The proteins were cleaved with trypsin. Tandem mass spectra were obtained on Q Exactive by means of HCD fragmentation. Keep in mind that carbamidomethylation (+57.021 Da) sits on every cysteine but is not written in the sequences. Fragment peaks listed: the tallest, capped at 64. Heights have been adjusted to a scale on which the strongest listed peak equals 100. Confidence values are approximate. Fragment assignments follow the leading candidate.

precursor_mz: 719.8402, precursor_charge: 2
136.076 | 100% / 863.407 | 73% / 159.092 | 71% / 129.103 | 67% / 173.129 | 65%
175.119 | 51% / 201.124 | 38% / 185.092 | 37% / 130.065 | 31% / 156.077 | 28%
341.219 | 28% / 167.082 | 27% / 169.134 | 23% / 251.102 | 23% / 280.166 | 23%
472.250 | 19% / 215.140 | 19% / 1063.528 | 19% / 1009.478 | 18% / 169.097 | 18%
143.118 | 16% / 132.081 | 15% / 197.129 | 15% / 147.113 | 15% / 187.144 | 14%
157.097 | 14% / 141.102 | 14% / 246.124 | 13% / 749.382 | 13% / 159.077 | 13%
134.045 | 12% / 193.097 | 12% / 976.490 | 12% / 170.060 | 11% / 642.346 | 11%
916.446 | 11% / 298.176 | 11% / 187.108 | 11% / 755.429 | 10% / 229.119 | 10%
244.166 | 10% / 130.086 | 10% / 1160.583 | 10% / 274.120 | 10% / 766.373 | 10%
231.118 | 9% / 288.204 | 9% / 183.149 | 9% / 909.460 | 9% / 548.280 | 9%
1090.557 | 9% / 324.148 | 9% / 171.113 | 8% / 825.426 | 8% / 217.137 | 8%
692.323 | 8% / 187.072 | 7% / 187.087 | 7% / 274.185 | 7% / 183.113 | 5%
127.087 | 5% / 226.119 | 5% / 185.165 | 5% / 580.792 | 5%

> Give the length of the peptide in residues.
13 residues long.

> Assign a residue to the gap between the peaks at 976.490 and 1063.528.
The match is serine (S): gap 87.038, residue mass 87.032.

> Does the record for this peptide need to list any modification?
Nope.

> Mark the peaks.
imm(Y) = 136.08; y(8) = 863.41; imm(W) = 159.09; y(1)-H2O = 129.10; a(2) = 251.10; internal PSL-H2O = 280.17; y(10) = 1063.53; y(1) = 147.11; y(9) = 976.49; internal PSL = 298.18; y(1)-NH3 = 130.09; y(11) = 1160.58; y(5) = 548.28; y(11)^2 = 580.79

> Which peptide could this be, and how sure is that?
1. DYPSLPSMGWASK (0.99)

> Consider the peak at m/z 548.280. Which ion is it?
m/z 548.280: y(5), the last 5 residues (GWASK), charge 1+.

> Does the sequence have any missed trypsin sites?
None were missed.

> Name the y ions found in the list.
y1, y5, y8, y9, y10 and y11.